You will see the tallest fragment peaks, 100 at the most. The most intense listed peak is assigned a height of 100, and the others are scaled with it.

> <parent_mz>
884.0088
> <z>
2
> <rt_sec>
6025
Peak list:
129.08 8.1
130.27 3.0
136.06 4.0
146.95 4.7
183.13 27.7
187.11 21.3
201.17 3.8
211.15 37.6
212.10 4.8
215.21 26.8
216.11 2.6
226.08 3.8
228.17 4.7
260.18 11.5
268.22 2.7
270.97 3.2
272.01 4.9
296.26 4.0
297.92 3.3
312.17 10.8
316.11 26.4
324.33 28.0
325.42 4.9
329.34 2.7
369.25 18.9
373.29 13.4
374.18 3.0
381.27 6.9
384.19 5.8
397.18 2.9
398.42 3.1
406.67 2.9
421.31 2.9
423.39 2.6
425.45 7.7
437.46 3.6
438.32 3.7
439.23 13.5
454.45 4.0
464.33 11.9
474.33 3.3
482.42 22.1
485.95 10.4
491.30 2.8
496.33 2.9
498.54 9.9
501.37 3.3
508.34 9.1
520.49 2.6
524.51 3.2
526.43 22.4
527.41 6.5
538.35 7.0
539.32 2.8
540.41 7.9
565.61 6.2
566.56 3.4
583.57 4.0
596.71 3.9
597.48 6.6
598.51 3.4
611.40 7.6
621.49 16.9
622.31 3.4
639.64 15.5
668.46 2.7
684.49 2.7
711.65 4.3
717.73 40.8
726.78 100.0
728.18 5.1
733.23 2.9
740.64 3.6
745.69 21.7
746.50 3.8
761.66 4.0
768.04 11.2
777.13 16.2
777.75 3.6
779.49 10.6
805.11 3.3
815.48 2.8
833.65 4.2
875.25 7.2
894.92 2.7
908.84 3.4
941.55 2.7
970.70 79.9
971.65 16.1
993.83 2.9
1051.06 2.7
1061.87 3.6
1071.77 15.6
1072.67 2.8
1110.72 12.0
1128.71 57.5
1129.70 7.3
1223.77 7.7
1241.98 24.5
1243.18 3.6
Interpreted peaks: y1-H2O (129.08); a2 (187.11); b2 (215.21); y2 (260.18); b3 (316.11); y3 (373.29); y3 13C (374.18); y8²⁺ (485.95); a5 (498.54); y4 (501.37); b5-H2O (508.34); b5 (526.43); b5 13C (527.41); b6-H2O or y11²⁺ (621.49); b6 (639.64); a7 (668.46); y13-H2O²⁺ (717.73); y13²⁺ (726.78); y6 (745.69); y6 13C (746.50); y14-H2O²⁺ (768.04); y14²⁺ (777.13); b8-H2O (779.49); y8 (970.70); y8 13C (971.65); y9 (1071.77); y9 13C (1072.67); y10-H2O (1110.72); y10 (1128.71); y10 13C (1129.70); y11-H2O (1223.77); y11 (1241.98)
Plausible peptides:
  DVTPLLGTPQPFQILK | firm
Elemental formula: C83H135N19O23
Monoisotopic mass: 1765.9978 Da
Mass error: +3.0 ppm
Intensity explained: 61%
Measured neutral mass: 1766.003 Da

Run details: Sample source (organism): Methylorubrum extorquens PA1. Recorded for this sample: strain: PA1; material: bacterial cells. Digestion protease: trypsin. The instrument was Orbitrap Fusion, and the fragmentation method was HCD. The fragment scans are low resolution (about ±0.5 m/z).